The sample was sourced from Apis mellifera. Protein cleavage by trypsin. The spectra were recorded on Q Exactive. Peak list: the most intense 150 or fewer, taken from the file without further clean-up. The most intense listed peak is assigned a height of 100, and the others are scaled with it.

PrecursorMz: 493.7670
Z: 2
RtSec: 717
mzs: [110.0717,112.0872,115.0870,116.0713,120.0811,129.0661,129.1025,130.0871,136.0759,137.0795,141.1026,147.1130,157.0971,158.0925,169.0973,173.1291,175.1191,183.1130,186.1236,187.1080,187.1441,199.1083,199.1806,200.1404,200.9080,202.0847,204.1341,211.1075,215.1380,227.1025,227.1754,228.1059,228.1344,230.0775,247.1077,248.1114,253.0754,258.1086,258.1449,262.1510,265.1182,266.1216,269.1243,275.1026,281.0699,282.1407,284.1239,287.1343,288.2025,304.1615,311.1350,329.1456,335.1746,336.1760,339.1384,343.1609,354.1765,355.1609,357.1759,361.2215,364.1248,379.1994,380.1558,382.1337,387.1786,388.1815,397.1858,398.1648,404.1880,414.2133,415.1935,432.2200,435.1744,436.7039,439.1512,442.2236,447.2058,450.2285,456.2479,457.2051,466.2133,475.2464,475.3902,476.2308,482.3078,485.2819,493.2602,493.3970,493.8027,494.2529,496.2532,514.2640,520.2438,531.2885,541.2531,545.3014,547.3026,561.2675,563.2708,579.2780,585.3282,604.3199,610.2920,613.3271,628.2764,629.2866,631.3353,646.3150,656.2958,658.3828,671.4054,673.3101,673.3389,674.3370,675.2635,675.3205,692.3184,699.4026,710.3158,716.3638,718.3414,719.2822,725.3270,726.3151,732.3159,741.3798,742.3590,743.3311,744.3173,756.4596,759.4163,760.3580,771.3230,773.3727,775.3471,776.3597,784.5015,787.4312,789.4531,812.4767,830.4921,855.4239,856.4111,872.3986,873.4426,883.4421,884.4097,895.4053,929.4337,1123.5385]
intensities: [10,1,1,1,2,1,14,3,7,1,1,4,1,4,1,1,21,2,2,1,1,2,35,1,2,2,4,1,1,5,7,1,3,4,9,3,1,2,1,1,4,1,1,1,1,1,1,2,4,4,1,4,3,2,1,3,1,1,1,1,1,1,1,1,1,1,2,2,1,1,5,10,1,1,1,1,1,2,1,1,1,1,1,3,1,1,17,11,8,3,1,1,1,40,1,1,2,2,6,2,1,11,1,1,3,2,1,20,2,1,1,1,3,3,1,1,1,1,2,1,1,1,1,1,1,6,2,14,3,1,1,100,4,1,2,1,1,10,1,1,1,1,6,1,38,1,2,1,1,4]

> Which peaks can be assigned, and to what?
112.09  imm. R-NH3
158.09  y1-NH3
175.12  y1
199.18  a2
200.14  int(LN-CO)
227.18  b2
228.13  int(LN)
230.08  int(ND)
258.11  int(QE)
287.13  y2-NH3
304.16  y2
329.15  int(NDV)
343.16  int(LND)
357.18  int(VQE)
414.21  y3-H2O
415.19  y3-NH3
432.22  y3
456.25  b4
457.21  int(NDVQ)
514.26  y4-NH3
531.29  y4
646.32  y5
743.33  y6-NH3
760.36  y6
855.42  y7-H2O
856.41  y7-NH3
873.44  y7

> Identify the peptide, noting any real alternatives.
ILNDVQER (secure, 99%)

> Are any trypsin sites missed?
No.

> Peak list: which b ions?
b2 and b4.

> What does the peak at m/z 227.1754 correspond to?
The ion b2 accounts for m/z 227.1754: the first 2 residues (IL), charge 1+.

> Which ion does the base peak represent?
m/z 760.3580 is assigned as y6, that is, the last 6 residues (NDVQER), charge 1+.